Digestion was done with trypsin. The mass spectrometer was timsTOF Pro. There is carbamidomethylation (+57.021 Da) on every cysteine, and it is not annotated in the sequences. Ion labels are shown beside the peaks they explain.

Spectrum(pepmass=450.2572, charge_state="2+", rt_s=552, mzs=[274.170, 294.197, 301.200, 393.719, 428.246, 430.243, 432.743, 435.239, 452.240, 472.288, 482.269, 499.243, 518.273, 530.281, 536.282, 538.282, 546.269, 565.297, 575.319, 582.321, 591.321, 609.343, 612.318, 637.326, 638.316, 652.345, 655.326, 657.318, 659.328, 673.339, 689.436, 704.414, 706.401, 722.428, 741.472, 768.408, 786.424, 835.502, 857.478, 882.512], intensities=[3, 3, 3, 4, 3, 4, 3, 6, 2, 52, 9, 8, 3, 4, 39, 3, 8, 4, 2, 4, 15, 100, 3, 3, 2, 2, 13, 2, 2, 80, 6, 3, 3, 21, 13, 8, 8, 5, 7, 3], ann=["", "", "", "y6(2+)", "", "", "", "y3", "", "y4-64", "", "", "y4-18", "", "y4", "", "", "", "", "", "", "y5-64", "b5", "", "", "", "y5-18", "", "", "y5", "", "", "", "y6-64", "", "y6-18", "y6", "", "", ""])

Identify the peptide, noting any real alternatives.
LLHTM(+15.99)LR
Estimated probability: 99%

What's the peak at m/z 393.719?
mz=393.719; ion=y6(2+); description=the last 6 residues (LHTMLR), charge 2+

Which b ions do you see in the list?
b5.

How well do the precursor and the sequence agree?
Theoretical m/z 450.2602; mass error -6.7 ppm.